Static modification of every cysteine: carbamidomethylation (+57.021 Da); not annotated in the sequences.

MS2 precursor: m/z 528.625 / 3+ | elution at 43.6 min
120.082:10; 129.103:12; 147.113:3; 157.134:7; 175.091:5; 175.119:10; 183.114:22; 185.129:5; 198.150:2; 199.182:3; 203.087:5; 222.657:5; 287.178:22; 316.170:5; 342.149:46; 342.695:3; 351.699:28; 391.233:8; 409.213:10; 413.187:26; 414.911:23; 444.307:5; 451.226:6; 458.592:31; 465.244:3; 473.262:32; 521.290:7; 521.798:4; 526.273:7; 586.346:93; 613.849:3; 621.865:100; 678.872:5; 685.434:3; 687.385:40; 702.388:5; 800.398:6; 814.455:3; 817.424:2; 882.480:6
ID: (-17.03)-QVMALLKDEERLR
ID confidence: near certain
Bonds covered: 10 of 12 | Source protein: Epsin-3 (EPN3, Q9H201) | Protein positions: 129-141 | Order not shown by the fragments: Q1-V2, R11-L12
Explained peaks:
y1 +R 175.12
y3 +RL 444.31
y3^2 222.66
y4^2 +E 287.18
y5 +E 702.39
y5^2 351.70
y6 +D 817.42
y6^2 409.21
y7^2 +K 473.26
y9^2 +LL 586.35
y10^2 +A 621.87
y10^3 414.91
y11^2 +M 687.39
y11^3 458.59
b3 +(-17.03)-QVM 342.15
b4 +A 413.19
b5 +L 526.27
b8 +LKD 882.48
y5-H2O^2 342.70
y6-NH3 800.40
y8-NH3^2 521.29
y11-NH3^2 678.87
a2 183.11
internal AL-CO 157.13
internal MA-CO 175.09
internal AL 185.13
internal MA 203.09
internal MAL 316.17

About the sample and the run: Source organism: Homo sapiens. The protein sample was treated with trypsin for digestion. The fragmentation method was HCD.